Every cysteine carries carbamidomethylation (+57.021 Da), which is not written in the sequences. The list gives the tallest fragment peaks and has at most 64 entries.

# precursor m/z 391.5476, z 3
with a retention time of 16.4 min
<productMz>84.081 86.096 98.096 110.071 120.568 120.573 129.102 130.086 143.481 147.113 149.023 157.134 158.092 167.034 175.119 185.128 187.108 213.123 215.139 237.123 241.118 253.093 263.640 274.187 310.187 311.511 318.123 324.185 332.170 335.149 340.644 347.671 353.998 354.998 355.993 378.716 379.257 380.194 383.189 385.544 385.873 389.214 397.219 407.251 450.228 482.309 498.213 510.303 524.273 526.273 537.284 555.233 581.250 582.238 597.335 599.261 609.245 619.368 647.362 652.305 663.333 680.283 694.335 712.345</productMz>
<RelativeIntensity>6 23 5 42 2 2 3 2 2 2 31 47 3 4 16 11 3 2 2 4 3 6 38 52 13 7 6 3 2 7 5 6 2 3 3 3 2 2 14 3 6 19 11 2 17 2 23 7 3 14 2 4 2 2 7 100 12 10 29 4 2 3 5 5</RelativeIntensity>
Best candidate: [Delta:H(2)C(2)]-VDRLHHDVR
How sure: 85%
Next best: none close
PTMs: an acetaldehyde adduct on the N-terminus; Mass error: -0.1 ppm; Matched intensity: 48%; Bonds covered: 8 of 8; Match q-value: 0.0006; Source protein: Condensin complex subunit dpy-26 (dpy-26, G5EGE9); Position in protein: 112-120; Organism: Caenorhabditis elegans; Precursor neutral mass: 1171.621 Da
Matched peaks:
175.12	y1
274.19	y2
389.21	y3
526.27	y4
263.64	y4++
663.33	y5
332.17	y5++
311.51	y7+++
524.27	y8++
241.12	b2
397.22	b3
510.30	b4
647.36	b5
324.19	b5++
450.23	b7++
158.09	y1-NH3
380.19	b3-NH3
98.10	a1
213.12	a2
482.31	a4
619.37	a5
385.54	prec-H2O+++
385.87	prec-NH3+++
253.09	internal HD
407.25	internal RLH
86.10	L/I immonium
110.07	H immonium

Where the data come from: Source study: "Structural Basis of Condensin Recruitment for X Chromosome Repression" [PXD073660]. Sample from Caenorhabditis elegans. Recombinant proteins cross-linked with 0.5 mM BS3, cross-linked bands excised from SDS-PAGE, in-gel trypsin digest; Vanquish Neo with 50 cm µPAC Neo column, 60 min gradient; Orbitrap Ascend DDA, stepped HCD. The sample: treatment: BS3 cross-linking; dose: 0.5 mM BS3; extract: in-gel trypsin digest of cross-linked bands. The proteins had been digested by trypsin. Recorded on Orbitrap Ascend.